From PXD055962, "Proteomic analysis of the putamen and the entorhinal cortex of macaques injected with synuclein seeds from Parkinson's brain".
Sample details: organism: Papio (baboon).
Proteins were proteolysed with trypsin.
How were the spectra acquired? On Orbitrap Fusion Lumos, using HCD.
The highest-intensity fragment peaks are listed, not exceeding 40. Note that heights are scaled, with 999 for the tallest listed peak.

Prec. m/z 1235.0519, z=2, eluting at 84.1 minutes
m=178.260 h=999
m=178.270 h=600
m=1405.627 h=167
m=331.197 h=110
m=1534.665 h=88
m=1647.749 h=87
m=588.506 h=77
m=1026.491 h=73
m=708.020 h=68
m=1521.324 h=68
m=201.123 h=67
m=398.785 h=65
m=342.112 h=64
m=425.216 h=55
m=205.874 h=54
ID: DLTEFSELEYSEMGSSFSVSPK - 60%
Fragment assignments: 201.123 -> a2; 331.197 -> y3; 1026.491 -> y10; 1405.627 -> y13; 1534.665 -> y14; 1647.749 -> y15